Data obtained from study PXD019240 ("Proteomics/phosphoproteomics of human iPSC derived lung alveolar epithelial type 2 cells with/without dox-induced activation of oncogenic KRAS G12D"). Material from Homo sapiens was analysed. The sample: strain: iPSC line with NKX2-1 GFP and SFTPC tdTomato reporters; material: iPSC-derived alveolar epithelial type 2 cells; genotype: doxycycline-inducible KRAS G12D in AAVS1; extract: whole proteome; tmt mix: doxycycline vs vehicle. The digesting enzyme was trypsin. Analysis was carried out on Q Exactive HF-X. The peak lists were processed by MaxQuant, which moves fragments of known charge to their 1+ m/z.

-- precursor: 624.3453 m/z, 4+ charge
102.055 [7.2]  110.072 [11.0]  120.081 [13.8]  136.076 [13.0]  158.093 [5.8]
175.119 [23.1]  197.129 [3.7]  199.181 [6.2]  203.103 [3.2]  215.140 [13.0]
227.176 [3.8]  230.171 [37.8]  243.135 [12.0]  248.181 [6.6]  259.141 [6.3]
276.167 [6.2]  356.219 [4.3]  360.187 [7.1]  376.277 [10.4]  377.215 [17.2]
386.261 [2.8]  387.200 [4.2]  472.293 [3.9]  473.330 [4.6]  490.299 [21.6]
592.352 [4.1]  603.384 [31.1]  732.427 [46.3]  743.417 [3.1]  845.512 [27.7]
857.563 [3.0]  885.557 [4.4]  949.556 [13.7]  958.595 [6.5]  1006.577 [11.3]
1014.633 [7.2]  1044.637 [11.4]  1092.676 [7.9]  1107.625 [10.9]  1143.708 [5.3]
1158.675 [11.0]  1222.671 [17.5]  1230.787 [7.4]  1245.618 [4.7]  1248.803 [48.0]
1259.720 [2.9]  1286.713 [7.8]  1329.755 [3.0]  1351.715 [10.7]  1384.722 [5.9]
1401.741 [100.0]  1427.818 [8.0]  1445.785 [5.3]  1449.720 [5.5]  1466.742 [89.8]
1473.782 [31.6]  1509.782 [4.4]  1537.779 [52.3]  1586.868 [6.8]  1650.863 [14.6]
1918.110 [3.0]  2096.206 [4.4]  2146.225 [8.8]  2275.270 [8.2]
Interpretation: (tmt)-SM(ox)K(tmt)GAGTNEDALIEILTTR 99%
Modified residues: a TMT 6/10/11-plex tag on the N-terminus, oxidation on M2 and a TMT 6/10/11-plex tag on K3 | Elemental formula: C100[13C]8H186N26[15N]2O36S | Intensity explained: 44% | Bonds covered: 11 of 18 | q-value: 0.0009 | Protein: Annexin A3 (ANXA3, P12429) | Neutral mass: 2493.352 Da | Order taken from the database: S1-A5, N8-A11
Ion assignments:
1401.741,b10-CH4SO
732.427,y6
230.171,whole tag
603.384,y5
845.512,y7
175.119,y1
490.299,y4
377.215,y3
949.556,b5
1006.577,b6
1107.625,b7
1286.713,b9-CH4SO
102.055,imm E
360.187,y3-NH3
958.595,y8
259.141,y2-NH3
276.167,y2
158.093,y1-NH3
885.557,b5-CH4SO
356.219,internal LIE
472.293,y4-H2O